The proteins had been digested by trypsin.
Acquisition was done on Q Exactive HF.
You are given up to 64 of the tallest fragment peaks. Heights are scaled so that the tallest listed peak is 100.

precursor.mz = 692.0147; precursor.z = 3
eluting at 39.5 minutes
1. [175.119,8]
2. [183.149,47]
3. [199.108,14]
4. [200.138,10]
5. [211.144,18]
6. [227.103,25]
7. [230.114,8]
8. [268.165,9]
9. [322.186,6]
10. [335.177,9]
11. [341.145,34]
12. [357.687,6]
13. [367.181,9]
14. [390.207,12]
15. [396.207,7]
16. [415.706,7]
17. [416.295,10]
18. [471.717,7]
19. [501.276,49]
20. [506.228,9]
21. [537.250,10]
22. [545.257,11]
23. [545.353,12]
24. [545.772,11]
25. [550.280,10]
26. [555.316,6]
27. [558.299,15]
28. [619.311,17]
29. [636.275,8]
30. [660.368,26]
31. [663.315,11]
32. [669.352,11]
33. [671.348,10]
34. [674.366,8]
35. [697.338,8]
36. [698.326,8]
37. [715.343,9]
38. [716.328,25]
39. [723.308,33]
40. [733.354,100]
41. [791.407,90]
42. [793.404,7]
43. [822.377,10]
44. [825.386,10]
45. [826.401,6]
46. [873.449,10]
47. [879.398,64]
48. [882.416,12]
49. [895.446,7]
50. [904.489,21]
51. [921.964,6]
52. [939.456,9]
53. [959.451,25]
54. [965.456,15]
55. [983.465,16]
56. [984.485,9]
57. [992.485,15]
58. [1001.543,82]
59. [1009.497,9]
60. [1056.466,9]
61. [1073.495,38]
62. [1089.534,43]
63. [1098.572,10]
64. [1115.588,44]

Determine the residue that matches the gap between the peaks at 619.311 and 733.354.
With a residue mass of 114.043, asparagine (N) matches the gap of 114.043.

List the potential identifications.
KTM[+15.9949]EINPENPIMDELRK
Match probability: 0.99

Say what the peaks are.
  183.149 internal PI-CO
  199.108 internal PE-CO
  200.138 y3-NH3++
  211.144 internal PI
  227.103 internal PE
  341.145 internal NPE
  367.181 b6++
  396.207 y6++
  415.706 b7++
  416.295 y3
  471.717 b8-NH3++
  501.276 y8++
  506.228 b4
  537.250 b9++
  555.316 b5-CH4SO
  558.299 y9++
  619.311 b5
  660.368 y5
  669.352 b6-CH4SO
  671.348 y11++
  715.343 b6-H2O
  716.328 b6-NH3
  733.354 b6
  791.407 y6
  895.446 b8-CH4SO
  904.489 y7
  959.451 b8
  1001.543 y8
  1009.497 b9-CH4SO
  1056.466 b9-NH3
  1073.495 b9
  1115.588 y9